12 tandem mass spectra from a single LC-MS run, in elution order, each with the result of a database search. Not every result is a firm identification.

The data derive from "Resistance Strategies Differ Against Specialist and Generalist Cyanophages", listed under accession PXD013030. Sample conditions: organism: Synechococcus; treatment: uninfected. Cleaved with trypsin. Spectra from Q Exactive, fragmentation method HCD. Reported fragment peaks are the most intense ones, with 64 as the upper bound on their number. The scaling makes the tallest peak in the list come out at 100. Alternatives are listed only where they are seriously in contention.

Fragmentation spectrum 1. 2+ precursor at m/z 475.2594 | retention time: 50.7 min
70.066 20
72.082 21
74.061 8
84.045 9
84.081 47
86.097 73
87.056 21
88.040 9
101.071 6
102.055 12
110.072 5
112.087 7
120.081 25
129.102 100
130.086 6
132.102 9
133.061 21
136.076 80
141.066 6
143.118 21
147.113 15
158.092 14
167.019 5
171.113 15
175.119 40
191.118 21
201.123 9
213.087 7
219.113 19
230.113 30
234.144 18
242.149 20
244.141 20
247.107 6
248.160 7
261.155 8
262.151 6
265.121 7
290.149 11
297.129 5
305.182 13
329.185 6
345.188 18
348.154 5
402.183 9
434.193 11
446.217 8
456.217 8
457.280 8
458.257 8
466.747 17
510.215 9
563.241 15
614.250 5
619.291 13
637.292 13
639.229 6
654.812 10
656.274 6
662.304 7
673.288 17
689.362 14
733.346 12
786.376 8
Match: no peptide assigned

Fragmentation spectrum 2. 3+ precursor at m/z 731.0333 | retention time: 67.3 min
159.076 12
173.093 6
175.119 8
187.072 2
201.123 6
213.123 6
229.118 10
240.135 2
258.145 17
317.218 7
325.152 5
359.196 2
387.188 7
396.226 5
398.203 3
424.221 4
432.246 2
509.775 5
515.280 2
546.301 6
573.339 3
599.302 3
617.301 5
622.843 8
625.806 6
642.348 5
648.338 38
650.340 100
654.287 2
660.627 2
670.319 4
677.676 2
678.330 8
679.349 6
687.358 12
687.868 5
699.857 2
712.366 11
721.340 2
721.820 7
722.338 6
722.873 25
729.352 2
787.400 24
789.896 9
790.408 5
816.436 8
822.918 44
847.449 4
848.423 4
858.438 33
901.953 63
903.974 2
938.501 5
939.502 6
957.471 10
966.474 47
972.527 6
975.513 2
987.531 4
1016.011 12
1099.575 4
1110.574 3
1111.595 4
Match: no reliable match

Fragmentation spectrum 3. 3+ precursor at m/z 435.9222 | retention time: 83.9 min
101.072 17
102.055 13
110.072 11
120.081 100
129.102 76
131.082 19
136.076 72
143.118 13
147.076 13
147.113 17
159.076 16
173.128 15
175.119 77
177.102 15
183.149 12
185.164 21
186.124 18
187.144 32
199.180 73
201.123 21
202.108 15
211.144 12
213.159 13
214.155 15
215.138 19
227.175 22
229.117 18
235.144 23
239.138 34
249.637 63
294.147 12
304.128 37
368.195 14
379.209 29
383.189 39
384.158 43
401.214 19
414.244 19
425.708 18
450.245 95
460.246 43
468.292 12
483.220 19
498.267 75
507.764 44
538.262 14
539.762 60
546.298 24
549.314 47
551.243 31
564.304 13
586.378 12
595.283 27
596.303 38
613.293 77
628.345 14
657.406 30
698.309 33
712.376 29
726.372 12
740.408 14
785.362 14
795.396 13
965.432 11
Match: not identified

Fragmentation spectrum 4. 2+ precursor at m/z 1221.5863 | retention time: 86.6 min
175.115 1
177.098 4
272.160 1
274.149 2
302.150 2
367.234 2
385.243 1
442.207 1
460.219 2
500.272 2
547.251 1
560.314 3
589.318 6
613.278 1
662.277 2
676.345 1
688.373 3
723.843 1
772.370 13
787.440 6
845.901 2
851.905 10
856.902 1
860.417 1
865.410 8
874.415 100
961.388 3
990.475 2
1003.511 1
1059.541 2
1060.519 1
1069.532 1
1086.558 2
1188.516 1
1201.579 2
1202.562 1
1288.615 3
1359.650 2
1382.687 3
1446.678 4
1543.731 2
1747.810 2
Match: no reliable match

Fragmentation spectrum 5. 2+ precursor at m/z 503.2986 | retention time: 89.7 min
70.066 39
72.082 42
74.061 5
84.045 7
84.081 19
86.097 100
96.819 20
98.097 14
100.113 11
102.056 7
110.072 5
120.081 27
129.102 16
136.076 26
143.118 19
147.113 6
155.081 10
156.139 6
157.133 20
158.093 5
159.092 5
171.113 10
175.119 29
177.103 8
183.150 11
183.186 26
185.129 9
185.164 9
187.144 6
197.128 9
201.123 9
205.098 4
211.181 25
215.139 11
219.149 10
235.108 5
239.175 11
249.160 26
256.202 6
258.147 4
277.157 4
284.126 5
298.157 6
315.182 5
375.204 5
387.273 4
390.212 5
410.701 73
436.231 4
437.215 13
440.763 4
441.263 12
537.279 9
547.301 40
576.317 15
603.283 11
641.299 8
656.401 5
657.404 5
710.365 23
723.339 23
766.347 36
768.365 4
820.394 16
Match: no confident match

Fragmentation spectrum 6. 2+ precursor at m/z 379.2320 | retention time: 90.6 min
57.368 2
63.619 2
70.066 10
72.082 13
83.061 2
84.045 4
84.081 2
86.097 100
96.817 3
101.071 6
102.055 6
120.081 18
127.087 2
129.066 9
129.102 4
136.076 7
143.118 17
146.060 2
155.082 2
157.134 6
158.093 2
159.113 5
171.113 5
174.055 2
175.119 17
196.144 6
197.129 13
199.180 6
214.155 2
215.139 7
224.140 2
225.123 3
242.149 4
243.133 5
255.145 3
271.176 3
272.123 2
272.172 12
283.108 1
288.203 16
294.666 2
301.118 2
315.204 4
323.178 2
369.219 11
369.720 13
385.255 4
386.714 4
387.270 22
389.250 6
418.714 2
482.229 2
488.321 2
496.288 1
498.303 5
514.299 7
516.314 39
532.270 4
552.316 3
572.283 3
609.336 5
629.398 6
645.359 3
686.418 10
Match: AGDLLLR (unlikely)
Peak identities: imm L/I (86.10) | y1 (175.12) | y2 (288.20) | y6 (686.42) | b2 (129.07) | y5 (629.40) | a2 (101.07) | y5^2+ (315.20) | y2-NH3 (271.18) | y1-NH3 (158.09)

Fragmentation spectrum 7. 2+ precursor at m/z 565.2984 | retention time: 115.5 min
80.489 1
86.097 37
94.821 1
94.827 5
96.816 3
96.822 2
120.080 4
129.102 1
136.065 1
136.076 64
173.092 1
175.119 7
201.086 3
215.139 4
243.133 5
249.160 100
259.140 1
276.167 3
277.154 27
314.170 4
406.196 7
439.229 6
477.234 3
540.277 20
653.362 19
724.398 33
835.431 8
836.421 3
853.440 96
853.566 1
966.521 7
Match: not identified

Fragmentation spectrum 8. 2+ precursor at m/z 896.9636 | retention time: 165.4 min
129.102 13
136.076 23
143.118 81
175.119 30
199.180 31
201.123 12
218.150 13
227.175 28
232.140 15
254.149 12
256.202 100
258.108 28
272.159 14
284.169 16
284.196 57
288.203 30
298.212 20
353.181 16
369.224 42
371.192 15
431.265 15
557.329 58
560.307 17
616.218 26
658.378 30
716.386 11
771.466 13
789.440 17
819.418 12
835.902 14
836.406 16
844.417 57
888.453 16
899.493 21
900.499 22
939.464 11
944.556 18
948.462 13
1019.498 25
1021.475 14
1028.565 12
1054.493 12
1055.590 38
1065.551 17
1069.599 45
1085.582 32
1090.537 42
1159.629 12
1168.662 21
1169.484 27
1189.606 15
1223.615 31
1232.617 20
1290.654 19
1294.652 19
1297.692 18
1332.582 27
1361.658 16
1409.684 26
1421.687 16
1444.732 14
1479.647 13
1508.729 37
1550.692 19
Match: YGFGAEVGISTQTLPPR (probable)
Molecular formula: C81H125N21O25
Peak identities: y10 (1069.60) | y3 (369.22) | y1 (175.12) | imm Y (136.08) | y8 isotope (900.50) | y8 (899.49) | y11 (1168.66) | parent-NH3^2+ (888.45)

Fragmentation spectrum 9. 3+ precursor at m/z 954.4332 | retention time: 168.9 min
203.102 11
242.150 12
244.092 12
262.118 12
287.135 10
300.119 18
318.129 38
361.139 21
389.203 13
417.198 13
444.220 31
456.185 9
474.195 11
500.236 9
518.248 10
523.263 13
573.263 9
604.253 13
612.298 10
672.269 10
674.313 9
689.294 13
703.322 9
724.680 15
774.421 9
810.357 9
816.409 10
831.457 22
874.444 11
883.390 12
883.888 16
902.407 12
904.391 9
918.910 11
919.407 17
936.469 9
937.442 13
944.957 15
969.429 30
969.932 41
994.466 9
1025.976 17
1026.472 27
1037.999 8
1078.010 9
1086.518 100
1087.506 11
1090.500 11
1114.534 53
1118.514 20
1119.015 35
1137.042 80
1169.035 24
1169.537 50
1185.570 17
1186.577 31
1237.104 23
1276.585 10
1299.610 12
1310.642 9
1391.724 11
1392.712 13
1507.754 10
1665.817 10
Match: none found

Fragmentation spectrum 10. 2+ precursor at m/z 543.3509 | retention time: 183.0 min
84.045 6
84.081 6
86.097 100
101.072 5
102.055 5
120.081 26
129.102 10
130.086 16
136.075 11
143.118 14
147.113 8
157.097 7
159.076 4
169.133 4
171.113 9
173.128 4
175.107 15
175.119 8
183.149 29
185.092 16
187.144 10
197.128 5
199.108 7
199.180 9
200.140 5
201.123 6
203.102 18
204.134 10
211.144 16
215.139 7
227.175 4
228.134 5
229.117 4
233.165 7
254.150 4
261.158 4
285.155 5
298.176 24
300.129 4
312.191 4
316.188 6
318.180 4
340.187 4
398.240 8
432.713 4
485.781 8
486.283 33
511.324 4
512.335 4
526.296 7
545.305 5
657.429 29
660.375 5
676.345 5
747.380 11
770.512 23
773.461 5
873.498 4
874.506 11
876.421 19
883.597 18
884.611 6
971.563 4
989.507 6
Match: TLTLVVALQK (possible)
Peak identities: imm L/I (86.10) | y6 (657.43) | b3-H2O (298.18) | y7 (770.51) | y1-NH3 (130.09) | a2 (187.14) | y1-H2O (129.10) | y1 (147.11) | b2 (215.14) | imm K-NH3 (84.08) | imm Q-NH3 (84.05) | b3 (316.19) | imm Q (101.07) | b2-H2O (197.13)

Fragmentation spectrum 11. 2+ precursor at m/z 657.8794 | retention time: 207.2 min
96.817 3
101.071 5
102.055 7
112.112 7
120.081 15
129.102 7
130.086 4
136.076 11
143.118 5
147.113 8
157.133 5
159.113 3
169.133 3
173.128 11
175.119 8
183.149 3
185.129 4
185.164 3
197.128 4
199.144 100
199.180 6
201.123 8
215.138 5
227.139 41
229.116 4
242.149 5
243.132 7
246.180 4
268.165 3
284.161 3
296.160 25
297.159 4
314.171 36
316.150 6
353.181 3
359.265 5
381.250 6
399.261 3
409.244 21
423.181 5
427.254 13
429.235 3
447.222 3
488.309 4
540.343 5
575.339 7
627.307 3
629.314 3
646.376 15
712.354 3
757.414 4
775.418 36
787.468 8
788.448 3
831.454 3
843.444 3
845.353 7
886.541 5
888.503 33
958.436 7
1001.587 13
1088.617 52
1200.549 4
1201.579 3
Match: unknown

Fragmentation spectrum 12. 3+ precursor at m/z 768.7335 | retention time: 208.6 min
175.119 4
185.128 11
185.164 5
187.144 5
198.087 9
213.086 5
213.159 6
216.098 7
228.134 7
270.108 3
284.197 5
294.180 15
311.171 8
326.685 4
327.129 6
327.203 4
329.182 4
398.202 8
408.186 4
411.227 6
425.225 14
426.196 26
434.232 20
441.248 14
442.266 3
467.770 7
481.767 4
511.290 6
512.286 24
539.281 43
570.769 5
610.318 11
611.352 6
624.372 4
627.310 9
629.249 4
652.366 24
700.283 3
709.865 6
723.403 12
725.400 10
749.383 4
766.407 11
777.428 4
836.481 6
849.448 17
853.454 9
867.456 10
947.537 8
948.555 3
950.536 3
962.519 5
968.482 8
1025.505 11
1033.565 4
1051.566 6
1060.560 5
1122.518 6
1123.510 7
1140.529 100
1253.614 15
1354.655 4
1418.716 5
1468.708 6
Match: no peptide assigned